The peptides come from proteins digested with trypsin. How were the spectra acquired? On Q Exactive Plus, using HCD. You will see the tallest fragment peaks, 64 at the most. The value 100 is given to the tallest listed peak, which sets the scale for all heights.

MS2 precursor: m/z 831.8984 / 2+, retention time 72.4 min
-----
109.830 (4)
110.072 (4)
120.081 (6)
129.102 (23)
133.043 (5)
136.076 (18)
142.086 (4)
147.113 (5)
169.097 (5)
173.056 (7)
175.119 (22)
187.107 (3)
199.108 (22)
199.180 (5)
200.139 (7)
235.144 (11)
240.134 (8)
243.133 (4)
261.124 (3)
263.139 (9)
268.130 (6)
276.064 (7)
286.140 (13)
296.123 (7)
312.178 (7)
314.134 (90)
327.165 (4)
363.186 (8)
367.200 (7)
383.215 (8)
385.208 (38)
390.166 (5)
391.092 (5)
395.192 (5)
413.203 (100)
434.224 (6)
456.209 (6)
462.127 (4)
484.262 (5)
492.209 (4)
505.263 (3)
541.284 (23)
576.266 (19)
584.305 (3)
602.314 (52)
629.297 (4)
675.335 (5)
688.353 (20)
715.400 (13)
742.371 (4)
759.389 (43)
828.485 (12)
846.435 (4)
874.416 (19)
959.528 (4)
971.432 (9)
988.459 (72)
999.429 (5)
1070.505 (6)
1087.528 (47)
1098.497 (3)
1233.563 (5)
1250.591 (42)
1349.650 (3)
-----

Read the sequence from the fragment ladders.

Precursor neutral mass is 1661.782 Da (m/z 831.8984, charge state 2+).

For the y series, read from the C-terminus and start from water plus a proton (19.018):
y1 175.119: +156.101 = R
y2 312.178: +137.059 = H
y3 383.215: +71.037 = A
y4 484.262: +101.047 = T
y5 541.284: +57.022 = G
y6 688.353: +147.069 = F
y7 759.389: +71.036 = A
y8 874.416: +115.027 = D
y9 988.459: +114.043 = N
y10 1087.528: +99.069 = V
y11 1250.591: +163.063 = Y
y12 1349.650: +99.059 = V
MH+ exceeds the last y ion by 313.14, corresponding to residues left unassigned

The b ladder begins at 1.007 (a proton) and is read from the N-terminus:
b1 142.086: +141.079 = L/I with the terminal +27.99
b2 199.108: +57.022 = G
b3 314.134: +115.026 = D
b4 413.203: +99.069 = V
b5 576.266: +163.063 = Y
b6 675.335: +99.069 = V

[+27.9949]-LGDVYVNDAFGTAHR, calculated mass 1661.780 Da, is the peptide that was matched. Caveat: nothing in these steps tells L from I.

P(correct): 0.90
Peak assignments:
110.07 imm H
120.08 imm F
136.08 imm Y
142.09 b1
173.06 internal-GD
175.12 y1
199.11 b2
235.14 internal-VY-CO
263.14 internal-VY
286.14 a3
296.12 b3-H2O
312.18 y2
314.13 b3
383.22 y3
385.21 a4
395.19 b4-H2O
413.20 b4
484.26 y4
492.21 internal-YVND
541.28 y5
576.27 b5
675.34 b6
688.35 y6
759.39 y7
874.42 y8
971.43 y9-NH3
988.46 y9
1070.51 y10-NH3
1087.53 y10
1233.56 y11-NH3
1250.59 y11
1349.65 y12